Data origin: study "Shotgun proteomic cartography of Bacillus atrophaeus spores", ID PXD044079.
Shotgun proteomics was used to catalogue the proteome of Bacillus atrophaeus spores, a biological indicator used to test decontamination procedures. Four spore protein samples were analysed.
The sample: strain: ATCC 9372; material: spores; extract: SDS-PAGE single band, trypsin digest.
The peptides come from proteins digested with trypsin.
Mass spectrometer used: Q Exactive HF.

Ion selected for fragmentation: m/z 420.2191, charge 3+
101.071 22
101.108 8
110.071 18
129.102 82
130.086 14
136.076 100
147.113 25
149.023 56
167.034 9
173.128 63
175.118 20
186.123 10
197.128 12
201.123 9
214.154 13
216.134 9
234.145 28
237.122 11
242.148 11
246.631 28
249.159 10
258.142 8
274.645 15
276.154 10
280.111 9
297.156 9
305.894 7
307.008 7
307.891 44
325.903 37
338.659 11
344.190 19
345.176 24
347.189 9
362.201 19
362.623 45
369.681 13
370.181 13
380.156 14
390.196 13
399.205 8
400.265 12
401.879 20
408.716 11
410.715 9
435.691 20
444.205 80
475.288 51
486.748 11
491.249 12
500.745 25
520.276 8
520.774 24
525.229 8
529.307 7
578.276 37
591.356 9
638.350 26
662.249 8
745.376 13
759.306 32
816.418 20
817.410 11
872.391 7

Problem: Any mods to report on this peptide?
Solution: No, none.

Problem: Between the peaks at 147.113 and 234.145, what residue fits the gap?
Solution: The gap is 87.032, which matches serine (S), residue mass 87.032.

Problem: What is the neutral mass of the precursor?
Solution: It is 1257.635 Da, since (m/z − 1.00728) × 3 gives that value.

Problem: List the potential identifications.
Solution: GKNGYTYLQSK (confidence 0.99)

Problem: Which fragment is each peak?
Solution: [(101.071, "Imm-Q"), (101.108, "Imm-K"), (129.102, "y1-H2O"), (130.086, "y1-NH3"), (136.076, "Imm-Y"), (147.113, "y1"), (186.123, "b2"), (216.134, "y2-H2O"), (234.145, "y2"), (344.190, "y3-H2O"), (345.176, "y3-NH3"), (362.201, "y3"), (475.288, "y4"), (638.350, "y5")]

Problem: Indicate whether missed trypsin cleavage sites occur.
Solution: 1 (after K2).

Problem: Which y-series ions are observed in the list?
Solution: y1, y2, y3, y4 and y5.